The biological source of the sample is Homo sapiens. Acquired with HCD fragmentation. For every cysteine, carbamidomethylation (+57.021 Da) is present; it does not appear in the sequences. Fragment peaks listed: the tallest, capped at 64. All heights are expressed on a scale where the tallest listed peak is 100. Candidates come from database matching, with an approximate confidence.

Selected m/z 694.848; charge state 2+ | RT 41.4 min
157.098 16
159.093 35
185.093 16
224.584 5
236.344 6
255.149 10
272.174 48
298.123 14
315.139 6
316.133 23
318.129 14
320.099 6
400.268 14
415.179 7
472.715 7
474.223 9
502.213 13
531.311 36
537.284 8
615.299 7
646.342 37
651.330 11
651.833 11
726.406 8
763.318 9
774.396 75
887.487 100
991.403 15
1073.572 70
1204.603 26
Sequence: SPMWLQDMKPR
Confidence: 0.99
Elemental formula: C61H97N17O16S2
Calculated mass: 1387.6741 Da
Intensity explained: 89%
Bonds covered: 9 of 10
Measured neutral mass: 1387.681 Da
Order taken from the database: P10-R11
Assigned peaks:
y7	887.487
y6	774.396
y8	1073.572
y2	272.174
y5	646.342
y4	531.311
imm(W)	159.093
y9	1204.603
b3	316.133
b2	185.093
a2	157.098
b3-H2O	298.123
int. MW	318.129
y3	400.268
b4	502.213
y10(2+) 13C	651.833
y10(2+)	651.330
y2-NH3	255.149
y8(2+)	537.284
b5	615.299
int. PMW	415.179